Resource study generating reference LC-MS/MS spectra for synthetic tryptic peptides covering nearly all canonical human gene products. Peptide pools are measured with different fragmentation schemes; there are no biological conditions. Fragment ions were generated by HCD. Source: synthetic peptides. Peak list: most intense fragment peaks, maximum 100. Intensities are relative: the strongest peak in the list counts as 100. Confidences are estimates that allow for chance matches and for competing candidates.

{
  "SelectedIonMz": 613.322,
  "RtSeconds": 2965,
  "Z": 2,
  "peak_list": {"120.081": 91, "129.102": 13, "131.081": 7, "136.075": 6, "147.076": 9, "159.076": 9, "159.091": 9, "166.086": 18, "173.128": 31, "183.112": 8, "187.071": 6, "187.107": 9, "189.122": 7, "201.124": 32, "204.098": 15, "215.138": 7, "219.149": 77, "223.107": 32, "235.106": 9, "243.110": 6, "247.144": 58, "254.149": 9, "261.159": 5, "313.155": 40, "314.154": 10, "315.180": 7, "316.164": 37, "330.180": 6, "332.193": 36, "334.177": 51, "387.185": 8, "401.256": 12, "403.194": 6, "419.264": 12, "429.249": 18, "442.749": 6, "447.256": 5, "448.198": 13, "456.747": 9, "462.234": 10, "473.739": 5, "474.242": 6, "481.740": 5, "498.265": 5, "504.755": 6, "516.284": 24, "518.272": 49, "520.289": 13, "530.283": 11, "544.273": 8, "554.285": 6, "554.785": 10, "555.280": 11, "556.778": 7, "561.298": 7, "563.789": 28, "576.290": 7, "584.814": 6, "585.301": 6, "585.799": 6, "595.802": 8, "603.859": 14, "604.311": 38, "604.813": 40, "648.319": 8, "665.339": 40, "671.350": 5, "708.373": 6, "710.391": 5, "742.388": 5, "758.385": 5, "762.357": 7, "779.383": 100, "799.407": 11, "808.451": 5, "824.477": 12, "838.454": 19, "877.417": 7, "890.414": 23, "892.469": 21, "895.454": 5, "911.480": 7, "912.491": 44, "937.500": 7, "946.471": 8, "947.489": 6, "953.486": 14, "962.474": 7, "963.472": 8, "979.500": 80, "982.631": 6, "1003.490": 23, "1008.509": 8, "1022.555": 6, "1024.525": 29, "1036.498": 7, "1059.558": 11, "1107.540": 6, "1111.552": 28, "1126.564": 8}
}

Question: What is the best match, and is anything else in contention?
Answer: VFSLNFWKGQ
Conf.: 0.99

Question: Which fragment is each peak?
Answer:
779.383: y6
120.081: imm. F
979.500: y8
219.149: a2
247.144: b2
334.177: b3
518.272: y4
665.339: y5
604.813: prec-NH3²⁺
604.311: prec-H2O²⁺
316.164: b3-H2O
332.193: y3
201.124: internal SL
173.128: internal SL-CO
563.789: y9²⁺
892.469: y7
429.249: b4-H2O
204.098: y2
448.198: internal NFW
419.264: a4
555.280: y9-NH3²⁺
554.785: y9-H2O²⁺
462.234: internal FSLN
235.106: internal FS
147.076: y1
159.091: imm. W
183.112: internal SL-H2O
648.319: y5-NH3
1126.564: y9
544.273: b5-NH3
561.298: b5
576.290: internal NFWK
315.180: internal WK
877.417: b7-NH3
762.357: y6-NH3
962.474: y8-NH3
187.071: y2-NH3
708.373: b6
1022.555: b8
481.740: y8-NH3²⁺
447.256: b4